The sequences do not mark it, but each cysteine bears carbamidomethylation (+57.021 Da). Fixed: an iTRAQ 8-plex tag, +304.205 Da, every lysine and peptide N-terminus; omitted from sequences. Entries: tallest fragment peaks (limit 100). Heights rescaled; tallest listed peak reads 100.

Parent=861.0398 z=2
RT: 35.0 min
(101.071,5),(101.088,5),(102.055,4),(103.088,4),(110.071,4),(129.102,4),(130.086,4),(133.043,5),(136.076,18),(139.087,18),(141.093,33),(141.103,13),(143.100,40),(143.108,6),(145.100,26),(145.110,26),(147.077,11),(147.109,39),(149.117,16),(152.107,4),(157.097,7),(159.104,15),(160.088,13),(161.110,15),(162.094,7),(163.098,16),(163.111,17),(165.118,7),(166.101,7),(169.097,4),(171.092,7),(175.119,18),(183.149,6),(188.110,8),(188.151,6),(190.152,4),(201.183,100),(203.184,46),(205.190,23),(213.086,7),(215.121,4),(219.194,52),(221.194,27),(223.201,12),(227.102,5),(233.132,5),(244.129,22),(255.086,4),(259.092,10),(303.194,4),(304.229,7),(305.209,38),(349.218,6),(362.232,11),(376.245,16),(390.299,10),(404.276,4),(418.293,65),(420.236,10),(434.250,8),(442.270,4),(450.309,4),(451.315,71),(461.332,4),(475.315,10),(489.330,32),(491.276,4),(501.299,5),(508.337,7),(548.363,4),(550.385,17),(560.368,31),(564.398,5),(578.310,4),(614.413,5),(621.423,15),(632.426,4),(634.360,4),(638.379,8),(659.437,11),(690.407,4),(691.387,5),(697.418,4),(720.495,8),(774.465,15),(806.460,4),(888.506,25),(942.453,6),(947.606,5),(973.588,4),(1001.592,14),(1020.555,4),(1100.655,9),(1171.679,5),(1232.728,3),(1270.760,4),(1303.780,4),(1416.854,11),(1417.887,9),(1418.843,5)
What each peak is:
mz,ion
451.315,y1 +K
550.385,y2 +V
621.423,y3 +A
720.495,y4 +V
947.606,y6 +NI
1232.728,y9 +AVD
1303.780,y10 +A
418.293,b1 +L
489.330,b2 +A
560.368,b3 +A
659.437,b4 +V
774.465,b5 +D
888.506,b6 +N
1001.592,b7 +I
1100.655,b8 +V
1171.679,b9 +A
1270.760,b10 +V
390.299,a1
461.332,a2
973.588,a7
305.209,cleaved tag
Candidate sequences:
1. LAAVDNIVAVK (99%)
Explained intensity: 29%; Backbone bonds with an ion: 10 of 10; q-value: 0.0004; Protein match: 4-hydroxy-tetrahydrodipicolinate synthase (dapA, B0JL91); Location: 157-167; Residues whose order the peaks leave open: none

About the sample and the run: Organism of origin: Microcystis aeruginosa. Protease for the digest: trypsin. The spectra come from Q Exactive HF, and fragmentation was by HCD.